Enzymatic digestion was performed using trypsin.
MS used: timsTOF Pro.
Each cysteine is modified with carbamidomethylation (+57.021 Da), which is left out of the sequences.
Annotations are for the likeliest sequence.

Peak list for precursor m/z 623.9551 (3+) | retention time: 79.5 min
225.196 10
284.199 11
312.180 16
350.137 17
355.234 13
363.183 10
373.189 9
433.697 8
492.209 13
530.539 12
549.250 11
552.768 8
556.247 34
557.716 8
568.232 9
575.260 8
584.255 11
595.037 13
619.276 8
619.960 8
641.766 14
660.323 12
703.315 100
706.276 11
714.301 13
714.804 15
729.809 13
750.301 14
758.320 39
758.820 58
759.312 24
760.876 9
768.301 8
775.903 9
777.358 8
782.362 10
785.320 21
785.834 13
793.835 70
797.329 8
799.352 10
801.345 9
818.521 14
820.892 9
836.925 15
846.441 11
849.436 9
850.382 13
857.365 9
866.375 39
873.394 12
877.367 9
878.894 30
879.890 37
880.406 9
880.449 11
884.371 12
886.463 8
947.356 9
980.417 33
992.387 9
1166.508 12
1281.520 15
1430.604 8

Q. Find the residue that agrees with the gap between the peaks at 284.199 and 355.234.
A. The spacing of 71.035 matches alanine (A), whose residue mass is 71.037.

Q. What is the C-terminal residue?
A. R, that is, arginine.

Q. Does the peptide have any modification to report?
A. Nope.

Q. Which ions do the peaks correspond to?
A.
- 312.180: y(2)+ +HR
- 556.247: y(4)+ +DE
- 703.315: y(5)+ +F
- 866.375: y(6)+ +Y
- 433.697: y(6)++
- 980.417: y(7)+ +N
- 1166.508: y(8)+ +W
- 1281.520: y(9)+ +D
- 714.804: y(10)++ +F
- 758.320: y(11)++ +S
- 793.835: y(12)++ +A
- 850.382: y(13)++ +L
- 878.894: y(14)++ +G
- 284.199: b(3)+ +IGL
- 355.234: b(4)+ +A
- 706.276: y(10)-NH3++
- 785.320: y(12)-NH3++
- 350.137: int. SFD
- 758.820: y(11)++ 13C

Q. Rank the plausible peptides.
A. IGLASFDWNYFDEHR (confident)